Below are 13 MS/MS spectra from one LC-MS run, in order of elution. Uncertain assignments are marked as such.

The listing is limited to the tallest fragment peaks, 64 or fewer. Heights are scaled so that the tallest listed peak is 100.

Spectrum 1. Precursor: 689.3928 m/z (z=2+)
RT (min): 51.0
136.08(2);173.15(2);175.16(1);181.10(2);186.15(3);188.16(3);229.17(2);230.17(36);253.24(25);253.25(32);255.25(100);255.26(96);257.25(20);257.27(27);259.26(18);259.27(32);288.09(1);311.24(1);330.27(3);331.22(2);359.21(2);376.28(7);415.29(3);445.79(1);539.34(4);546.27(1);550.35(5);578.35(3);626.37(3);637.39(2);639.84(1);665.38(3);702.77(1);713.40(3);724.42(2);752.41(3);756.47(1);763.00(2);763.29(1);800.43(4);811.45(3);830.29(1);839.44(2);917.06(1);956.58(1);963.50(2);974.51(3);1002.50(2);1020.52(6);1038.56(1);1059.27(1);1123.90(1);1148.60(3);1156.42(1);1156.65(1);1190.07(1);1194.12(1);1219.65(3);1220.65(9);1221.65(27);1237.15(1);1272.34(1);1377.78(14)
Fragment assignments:
Y immonium: 136.08
tag ion: 230.17
a1: 330.27
y1: 376.28
b2: 415.29
y2: 539.34
a3: 550.35
b3: 578.35
y3: 626.37
a4: 637.39
b4: 665.38
y4: 713.40
a5: 724.42
b5: 752.41
y5: 800.43
a6: 811.45
b6: 839.44
y6: 963.50
a7: 974.51
b7: 1002.50
y7: 1020.52
precursor: 1377.78
Call: K(tmt)GYSSSYK(tmt)
Match probability: 75%
Alternatives: (tmt)-KGYSSSYK(tmt), 15%

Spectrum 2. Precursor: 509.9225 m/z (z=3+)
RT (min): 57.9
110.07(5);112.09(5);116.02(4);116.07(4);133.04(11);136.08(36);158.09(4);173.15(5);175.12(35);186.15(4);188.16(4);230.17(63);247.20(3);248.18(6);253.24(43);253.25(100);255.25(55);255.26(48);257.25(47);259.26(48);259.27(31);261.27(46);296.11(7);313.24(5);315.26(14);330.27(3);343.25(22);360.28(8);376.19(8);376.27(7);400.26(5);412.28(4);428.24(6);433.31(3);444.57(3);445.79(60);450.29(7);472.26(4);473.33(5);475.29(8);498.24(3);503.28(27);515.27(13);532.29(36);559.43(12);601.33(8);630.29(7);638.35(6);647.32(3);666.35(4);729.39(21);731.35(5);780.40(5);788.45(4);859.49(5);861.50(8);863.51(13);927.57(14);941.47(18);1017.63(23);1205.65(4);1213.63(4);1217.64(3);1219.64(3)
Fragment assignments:
R-NH3 immonium: 112.09
C(cam) immonium: 133.04
Y immonium: 136.08
y1-NH3: 158.09
y1: 175.12
tag ion: 230.17
a1: 315.26
b1: 343.25
y3-NH3: 428.24
a2: 475.29
b2: 503.28
y4-NH3: 515.27
y4: 532.29
y5-NH3: 630.29
a3: 638.35
y5: 647.32
b3: 666.35
y6-NH3: 731.35
b4: 780.40
Call: (tmt)-LC(cam)YNTN(deam)SNRR
Match probability: 99%
Alternatives: none close

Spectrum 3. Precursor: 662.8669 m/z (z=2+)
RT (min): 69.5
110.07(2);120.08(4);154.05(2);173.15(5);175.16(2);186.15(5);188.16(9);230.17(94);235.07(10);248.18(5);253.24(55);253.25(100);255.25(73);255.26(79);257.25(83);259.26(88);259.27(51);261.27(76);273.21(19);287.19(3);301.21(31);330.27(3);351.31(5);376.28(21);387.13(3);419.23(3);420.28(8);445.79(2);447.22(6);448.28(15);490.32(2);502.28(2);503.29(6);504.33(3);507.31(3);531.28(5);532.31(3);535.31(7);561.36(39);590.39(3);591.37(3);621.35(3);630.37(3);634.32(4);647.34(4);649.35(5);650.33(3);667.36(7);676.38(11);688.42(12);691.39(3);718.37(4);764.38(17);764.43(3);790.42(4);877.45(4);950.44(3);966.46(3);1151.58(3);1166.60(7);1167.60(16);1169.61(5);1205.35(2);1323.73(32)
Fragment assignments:
F immonium: 120.08
tag ion: 230.17
a1: 273.21
b1: 301.21
y1: 376.28
a2: 420.28
b2: 448.28
y2: 504.33
a3: 507.31
b3: 535.31
y3: 561.36
a4: 621.35
b4: 649.35
y4: 676.38
b5: 764.38
y5: 790.42
y6: 877.45
Call: (tmt)-AFSNN(deam)GQK(tmt)
Match probability: 99%
Alternatives: none close

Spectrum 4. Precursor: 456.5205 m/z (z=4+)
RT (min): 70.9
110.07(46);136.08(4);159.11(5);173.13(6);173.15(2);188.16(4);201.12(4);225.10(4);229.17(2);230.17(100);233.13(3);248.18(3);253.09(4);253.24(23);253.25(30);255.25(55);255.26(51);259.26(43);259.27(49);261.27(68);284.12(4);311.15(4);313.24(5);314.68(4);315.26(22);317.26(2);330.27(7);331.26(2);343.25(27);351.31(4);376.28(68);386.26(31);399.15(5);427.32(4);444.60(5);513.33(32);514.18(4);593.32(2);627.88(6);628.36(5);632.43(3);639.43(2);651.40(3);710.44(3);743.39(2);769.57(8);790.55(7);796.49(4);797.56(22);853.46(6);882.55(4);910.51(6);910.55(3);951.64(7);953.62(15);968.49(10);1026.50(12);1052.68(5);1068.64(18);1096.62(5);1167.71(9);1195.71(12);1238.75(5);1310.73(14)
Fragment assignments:
H immonium: 110.07
tag ion: 230.17
int PGE: 284.12
y3²⁺: 314.68
a1: 315.26
b1: 343.25
y1: 376.28
int PGED: 399.15
y2: 513.33
int PGEDD: 514.18
y3: 628.36
y4: 743.39
a3: 769.57
b3: 797.56
int PK(tmt)PGED: 853.46
b5: 951.64
y7: 1026.50
a7: 1167.71
b7: 1195.71
b8: 1310.73
Call: (tmt)-IPK(tmt)PGEDDHK(tmt)
Match probability: 99%
Alternatives: none close

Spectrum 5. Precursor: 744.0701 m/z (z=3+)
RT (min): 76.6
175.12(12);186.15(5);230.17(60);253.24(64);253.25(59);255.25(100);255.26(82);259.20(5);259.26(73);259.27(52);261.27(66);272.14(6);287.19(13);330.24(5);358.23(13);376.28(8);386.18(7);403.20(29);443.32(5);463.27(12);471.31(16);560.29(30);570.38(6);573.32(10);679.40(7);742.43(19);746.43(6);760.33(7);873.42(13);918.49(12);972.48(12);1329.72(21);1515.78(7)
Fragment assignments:
y1: 175.12
tag ion: 230.17
a1: 259.20
y2-NH3: 272.14
b1: 287.19
y3-NH3: 386.18
y3: 403.20
b4: 560.29
b7²⁺: 573.32
b9²⁺: 679.40
y6: 760.33
y7: 873.42
y8: 972.48
Call: (tmt)-GTGN(deam)K(tmt)NNIVIQNDNNR
Match probability: 95%
Alternatives: none close

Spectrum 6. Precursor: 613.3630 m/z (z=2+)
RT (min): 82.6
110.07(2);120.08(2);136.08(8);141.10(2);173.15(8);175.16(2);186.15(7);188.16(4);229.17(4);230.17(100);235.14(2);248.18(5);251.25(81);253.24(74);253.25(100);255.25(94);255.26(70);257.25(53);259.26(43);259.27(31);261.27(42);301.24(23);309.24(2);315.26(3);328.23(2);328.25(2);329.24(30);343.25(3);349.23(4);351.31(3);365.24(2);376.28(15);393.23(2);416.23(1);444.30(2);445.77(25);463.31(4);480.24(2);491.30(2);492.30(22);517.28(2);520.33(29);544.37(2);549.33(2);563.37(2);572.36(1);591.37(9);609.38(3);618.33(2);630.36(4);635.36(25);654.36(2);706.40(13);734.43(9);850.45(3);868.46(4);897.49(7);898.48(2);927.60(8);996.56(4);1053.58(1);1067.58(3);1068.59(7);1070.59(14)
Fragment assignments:
Y immonium: 136.08
tag ion: 230.17
a1: 301.24
b1: 329.24
y1: 376.28
y2: 463.31
b2: 492.30
y3: 520.33
a3: 563.37
b3: 591.37
y4-NH3: 618.33
y4: 635.36
b4: 706.40
y5: 734.43
b6: 850.45
y6: 897.49
Call: (tmt)-VYVN(deam)GSK(tmt)
Match probability: 99%
Alternatives: none close

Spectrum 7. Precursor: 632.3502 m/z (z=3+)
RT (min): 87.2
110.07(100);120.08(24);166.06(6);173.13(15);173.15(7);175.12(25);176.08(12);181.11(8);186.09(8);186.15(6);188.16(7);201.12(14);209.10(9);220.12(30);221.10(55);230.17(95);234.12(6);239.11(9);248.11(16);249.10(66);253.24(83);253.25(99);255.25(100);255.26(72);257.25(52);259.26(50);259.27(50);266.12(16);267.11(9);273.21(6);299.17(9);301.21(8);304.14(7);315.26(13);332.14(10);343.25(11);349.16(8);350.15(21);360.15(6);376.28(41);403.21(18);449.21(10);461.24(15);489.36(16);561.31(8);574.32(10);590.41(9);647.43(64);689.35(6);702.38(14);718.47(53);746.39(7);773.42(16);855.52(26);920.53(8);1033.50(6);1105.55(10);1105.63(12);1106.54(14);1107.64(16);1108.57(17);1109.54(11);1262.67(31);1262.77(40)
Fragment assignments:
H immonium: 110.07
F immonium: 120.08
tag ion: 230.17
b2-H2O: 248.11
b2-NH3: 249.10
b2: 266.12
int LAN: 299.17
b3-H2O: 349.16
b3-NH3: 350.15
y1: 376.28
b4-NH3: 449.21
y2: 489.36
b5-H2O: 561.31
y3: 590.41
y4: 647.43
y5: 718.47
b7-H2O: 746.39
y6: 855.52
Call: QHTVLANFEHAGTLK(tmt)
Match probability: 99%
Alternatives: none close

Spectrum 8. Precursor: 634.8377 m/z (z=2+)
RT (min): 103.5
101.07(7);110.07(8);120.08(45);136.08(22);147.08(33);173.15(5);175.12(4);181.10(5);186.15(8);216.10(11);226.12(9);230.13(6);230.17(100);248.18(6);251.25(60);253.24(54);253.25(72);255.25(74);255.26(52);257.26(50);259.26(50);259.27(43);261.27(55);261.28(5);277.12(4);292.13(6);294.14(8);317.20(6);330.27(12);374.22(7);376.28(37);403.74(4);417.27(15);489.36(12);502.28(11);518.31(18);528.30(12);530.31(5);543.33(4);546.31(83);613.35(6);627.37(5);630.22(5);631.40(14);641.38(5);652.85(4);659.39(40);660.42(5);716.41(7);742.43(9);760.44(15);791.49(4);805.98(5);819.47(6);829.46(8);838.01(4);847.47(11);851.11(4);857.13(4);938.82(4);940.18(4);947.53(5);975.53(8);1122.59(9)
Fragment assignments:
Q immonium: 101.07
F immonium: 120.08
y1: 147.08
tag ion: 230.17
y2-NH3: 277.12
y2: 294.14
b1: 317.20
b2: 374.22
a3: 417.27
a4: 518.31
b4-H2O: 528.30
b4: 546.31
a5: 631.40
b5-H2O: 641.38
b5: 659.39
b6-H2O: 742.43
b6: 760.44
a7: 819.47
b7-H2O: 829.46
b7: 847.47
a8: 947.53
b8: 975.53
b9: 1122.59
Call: (tmt)-SGATITSQFQ
Match probability: 99%
Alternatives: none close

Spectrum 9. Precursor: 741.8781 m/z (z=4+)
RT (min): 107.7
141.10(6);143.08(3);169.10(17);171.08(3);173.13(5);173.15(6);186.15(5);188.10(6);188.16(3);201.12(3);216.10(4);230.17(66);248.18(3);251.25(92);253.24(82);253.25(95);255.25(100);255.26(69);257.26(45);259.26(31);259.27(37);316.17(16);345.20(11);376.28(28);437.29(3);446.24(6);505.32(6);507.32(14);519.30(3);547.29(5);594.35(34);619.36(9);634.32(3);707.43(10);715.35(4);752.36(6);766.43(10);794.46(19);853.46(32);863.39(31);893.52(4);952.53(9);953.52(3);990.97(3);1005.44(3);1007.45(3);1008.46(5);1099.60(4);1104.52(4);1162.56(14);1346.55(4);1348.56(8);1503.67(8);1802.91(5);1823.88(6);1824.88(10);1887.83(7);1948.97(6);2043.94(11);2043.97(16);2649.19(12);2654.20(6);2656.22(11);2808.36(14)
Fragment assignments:
tag ion: 230.17
b1: 345.20
y1: 376.28
b2: 446.24
y2: 507.32
a3: 519.30
b3: 547.29
y3: 594.35
b4: 634.32
y4: 707.43
y11²⁺: 752.36
y5: 794.46
b6: 863.39
y6: 893.52
b8: 1104.52
y11: 1503.67
b12: 1824.88
Call: (tmt)-DTTSNDIQK(tmt)PEDSC(cam)VSLSMK(tmt) with a sodium ion in place of a proton (+21.982 Da) (unlocalised)
Match probability: 90%
Alternatives: none close

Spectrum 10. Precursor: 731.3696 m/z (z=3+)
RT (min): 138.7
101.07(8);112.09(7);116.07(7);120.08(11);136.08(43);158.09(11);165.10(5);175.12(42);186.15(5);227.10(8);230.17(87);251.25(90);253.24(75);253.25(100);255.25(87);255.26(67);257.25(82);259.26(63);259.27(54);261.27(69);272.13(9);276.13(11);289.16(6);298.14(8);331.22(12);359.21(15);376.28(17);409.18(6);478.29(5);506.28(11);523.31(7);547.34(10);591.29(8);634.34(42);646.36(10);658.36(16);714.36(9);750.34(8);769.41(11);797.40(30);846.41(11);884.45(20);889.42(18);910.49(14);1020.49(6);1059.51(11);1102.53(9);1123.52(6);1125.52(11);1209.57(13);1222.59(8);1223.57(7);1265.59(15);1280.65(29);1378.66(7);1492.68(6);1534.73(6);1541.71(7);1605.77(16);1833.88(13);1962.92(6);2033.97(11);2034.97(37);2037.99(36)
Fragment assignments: no ion series assigned
Call: unknown

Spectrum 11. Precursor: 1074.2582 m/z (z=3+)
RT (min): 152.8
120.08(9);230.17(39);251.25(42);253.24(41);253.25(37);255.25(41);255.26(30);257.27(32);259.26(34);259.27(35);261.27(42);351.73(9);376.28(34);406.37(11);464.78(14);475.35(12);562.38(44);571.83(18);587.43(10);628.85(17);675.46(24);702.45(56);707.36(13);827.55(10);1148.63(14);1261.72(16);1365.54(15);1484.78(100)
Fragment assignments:
F immonium: 120.08
tag ion: 230.17
b2²⁺: 351.73
y1: 376.28
b4²⁺: 464.78
y2: 475.35
y3: 562.38
b6²⁺: 571.83
b1: 587.43
b7²⁺: 628.85
y4: 675.46
b2: 702.45
y8: 1148.63
y9: 1261.72
Call: (tmt)-K(tmt)DPEVDNLDFVQTIN(deam)TQEISVK(tmt)
Match probability: 65%
Alternatives: (tmt)-K(tmt)DPEVDNLDFVQTINTQ(deam)EISVK(tmt), 25%

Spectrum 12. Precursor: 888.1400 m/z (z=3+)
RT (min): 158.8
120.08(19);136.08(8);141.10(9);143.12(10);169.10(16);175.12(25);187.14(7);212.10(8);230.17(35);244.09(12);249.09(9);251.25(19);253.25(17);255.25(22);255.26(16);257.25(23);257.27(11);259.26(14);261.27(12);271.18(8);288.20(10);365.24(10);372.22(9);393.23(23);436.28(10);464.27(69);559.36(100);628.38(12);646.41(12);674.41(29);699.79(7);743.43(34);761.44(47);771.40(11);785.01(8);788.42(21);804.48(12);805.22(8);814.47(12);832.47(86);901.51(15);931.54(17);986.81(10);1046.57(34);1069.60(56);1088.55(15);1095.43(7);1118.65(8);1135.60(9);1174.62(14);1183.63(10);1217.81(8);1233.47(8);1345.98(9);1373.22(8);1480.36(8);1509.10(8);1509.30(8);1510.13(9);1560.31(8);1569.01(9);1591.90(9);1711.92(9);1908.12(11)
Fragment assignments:
F immonium: 120.08
Y immonium: 136.08
int AP-CO: 141.10
int AP: 169.10
y1: 175.12
int NP: 212.10
tag ion: 230.17
int DQ: 244.09
y2-NH3: 271.18
y2: 288.20
a1: 365.24
y3-NH3: 372.22
b1: 393.23
a2: 436.28
b2: 464.27
y5: 559.36
a4: 646.41
b4: 674.41
b5-H2O: 743.43
b5: 761.44
y7-NH3: 771.40
y7: 788.42
a6: 804.48
b6-H2O: 814.47
b6: 832.47
y8: 901.51
b7: 931.54
b8: 1046.57
y10: 1069.60
y22²⁺: 1135.60
b9: 1174.62
y11: 1183.63
Call: (tmt)-YAPISAVDQASFNPALNN(deam)AVTLR
Match probability: 95%
Alternatives: none close

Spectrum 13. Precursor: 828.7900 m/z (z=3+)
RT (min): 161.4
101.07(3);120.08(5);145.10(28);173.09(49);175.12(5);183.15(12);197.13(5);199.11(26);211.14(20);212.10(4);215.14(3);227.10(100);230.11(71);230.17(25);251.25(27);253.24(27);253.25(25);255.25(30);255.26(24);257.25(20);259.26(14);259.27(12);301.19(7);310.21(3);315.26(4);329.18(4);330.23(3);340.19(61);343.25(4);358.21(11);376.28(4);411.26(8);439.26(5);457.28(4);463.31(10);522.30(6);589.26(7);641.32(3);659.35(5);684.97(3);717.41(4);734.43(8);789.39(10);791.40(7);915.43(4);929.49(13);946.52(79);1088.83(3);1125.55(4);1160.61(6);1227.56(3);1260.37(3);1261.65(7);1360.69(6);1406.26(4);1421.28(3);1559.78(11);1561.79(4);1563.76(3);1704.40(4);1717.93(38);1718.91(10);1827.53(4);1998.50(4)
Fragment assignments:
F immonium: 120.08
a2: 145.10
b2: 173.09
b3-H2O: 212.10
b3: 230.11
tag ion: 230.17
a4: 301.19
int LVP: 310.21
b4: 329.18
int PEL: 340.19
int PLF: 358.21
y1: 376.28
int VPEL: 439.26
int VPLF: 457.28
y2: 463.31
y4-NH3: 717.41
y4: 734.43
y6-NH3: 929.49
y6: 946.52
y8: 1160.61
y9: 1261.65
y13: 1717.93
Call: TAGVPELVPLFVTVDPDRDSK(tmt)
Match probability: 99%
Alternatives: none close

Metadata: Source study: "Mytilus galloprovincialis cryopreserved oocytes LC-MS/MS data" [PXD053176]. Taxon: Mytilus galloprovincialis. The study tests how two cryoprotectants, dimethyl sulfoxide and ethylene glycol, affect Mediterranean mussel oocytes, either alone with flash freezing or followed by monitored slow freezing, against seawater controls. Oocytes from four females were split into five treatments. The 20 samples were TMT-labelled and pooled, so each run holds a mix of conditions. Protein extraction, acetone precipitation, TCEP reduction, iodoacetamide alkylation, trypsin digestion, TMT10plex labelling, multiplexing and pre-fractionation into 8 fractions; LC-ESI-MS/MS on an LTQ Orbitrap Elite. The sample: material: oocytes; multiplexed conditions: seawater control, DMSO 1.5 M, ethylene glycol 1.5 M, each cryoprotectant with flash freezing or monitored slow freezing; fraction: 4. Proteolytic enzyme: trypsin. The instrument used was LTQ Orbitrap Elite.